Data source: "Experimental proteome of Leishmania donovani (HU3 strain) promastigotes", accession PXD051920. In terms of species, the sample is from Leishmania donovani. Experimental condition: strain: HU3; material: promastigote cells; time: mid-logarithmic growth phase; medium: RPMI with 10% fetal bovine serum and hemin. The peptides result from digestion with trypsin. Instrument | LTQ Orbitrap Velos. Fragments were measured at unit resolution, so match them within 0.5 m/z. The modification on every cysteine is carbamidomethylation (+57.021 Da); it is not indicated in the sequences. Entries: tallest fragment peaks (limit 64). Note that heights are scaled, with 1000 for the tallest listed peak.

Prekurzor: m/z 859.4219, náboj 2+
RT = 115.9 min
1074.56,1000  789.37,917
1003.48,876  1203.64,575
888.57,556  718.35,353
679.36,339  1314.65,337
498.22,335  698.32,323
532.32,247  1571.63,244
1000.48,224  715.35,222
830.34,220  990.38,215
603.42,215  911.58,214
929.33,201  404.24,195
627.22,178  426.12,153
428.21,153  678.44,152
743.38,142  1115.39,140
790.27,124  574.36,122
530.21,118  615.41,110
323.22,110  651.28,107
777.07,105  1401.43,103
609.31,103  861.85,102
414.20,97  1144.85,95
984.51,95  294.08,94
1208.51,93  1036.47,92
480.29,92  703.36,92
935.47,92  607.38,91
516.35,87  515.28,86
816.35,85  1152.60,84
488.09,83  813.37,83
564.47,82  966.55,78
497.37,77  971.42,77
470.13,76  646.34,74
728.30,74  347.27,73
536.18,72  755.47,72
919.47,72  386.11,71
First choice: SLENAEADVADAQSAVK
Probability: 99%
Calculated mass: 1716.8166 Da
Precursor mass error: +7.3 ppm
Intensity explained: 65%
Bonds covered: 10 of 16
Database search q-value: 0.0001
Measured neutral mass: 1716.829 Da
Order taken from the database: S1-A5, S14-V16
Peak labels: y11+ at 1074.56; y8+ at 789.37; y10+ at 1003.48; y12+ at 1203.64; y9+ at 888.57; y7+ at 718.35; b13+ at 1314.65; b5-NH3+ at 498.22; b7-NH3+ at 698.32; y5+ at 532.32; b16+ at 1571.63; b10+ at 1000.48; b7+ at 715.35; b8+ at 830.34; y6+ at 603.42; b9+ at 929.33; y4+ at 404.24; b6-NH3+ at 627.22; b4-H2O+ at 426.12; b11+ at 1115.39; y8+ 13C at 790.27; b5+ at 515.28; b8-NH3+ at 813.37; b5-H2O+ at 497.37